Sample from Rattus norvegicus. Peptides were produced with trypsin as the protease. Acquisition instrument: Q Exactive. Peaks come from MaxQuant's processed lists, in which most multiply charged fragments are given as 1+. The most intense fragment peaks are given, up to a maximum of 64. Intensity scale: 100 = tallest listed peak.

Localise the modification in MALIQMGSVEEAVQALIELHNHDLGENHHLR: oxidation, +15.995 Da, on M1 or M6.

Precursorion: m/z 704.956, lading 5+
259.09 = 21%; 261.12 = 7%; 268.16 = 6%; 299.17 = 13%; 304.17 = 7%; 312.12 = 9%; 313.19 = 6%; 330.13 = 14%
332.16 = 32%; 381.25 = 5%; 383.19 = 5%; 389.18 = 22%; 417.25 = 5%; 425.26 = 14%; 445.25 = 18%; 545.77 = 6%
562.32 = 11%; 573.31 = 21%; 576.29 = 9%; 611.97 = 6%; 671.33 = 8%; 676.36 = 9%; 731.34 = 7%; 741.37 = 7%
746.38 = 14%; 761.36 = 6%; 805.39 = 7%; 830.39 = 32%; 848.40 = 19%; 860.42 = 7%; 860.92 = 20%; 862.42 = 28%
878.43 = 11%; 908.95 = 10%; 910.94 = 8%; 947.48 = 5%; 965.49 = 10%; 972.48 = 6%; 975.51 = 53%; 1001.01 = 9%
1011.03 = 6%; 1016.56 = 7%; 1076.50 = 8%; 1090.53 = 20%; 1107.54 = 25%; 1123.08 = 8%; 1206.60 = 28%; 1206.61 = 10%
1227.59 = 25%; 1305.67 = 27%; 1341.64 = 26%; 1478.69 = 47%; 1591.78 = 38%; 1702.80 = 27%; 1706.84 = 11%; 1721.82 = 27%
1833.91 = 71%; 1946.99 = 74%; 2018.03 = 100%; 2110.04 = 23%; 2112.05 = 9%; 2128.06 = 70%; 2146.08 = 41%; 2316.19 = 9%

b(3) at 332.16, b(4) at 445.25 and b(5) at 573.31 can be explained by M1 but not by M6. M(ox)ALIQMGSVEEAVQALIELHNHDLGENHHLR, with M1 as the site.

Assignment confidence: very high
Assignments: 259.09 = int. EE, 268.16 = b(3)-CH4SO, 299.17 = int. AVQ, 304.17 = a(3), 312.12 = int. EEA-H2O, 313.19 = int. QAL, 330.13 = int. EEA, 332.16 = b(3), 381.25 = b(4)-CH4SO, 417.25 = a(4), 425.26 = y(3), 445.25 = b(4), 545.77 = y(9)²⁺, 562.32 = y(4), 573.31 = b(5), 611.97 = y(15)³⁺, 671.33 = y(11)²⁺, 676.36 = y(5), 731.34 = y(12)-NH3²⁺, 761.36 = b(7), 805.39 = y(6), 830.39 = b(8)-H2O, 848.40 = b(8), 860.92 = y(14)²⁺, 862.42 = y(7), 908.95 = y(15)-NH3²⁺, 947.48 = b(9), 965.49 = y(16)-NH3²⁺, 975.51 = y(8), 1001.01 = y(17)-NH3²⁺, 1076.50 = b(10), 1090.53 = y(9), 1123.08 = y(19)²⁺, 1227.59 = y(10), 1341.64 = y(11), 1478.69 = y(12), 1591.78 = y(13), 1702.80 = y(14)-H2O, 1833.91 = y(15), 1946.99 = y(16), 2018.03 = y(17), 2128.06 = y(18)-H2O, 2146.08 = y(18), 2316.19 = y(20)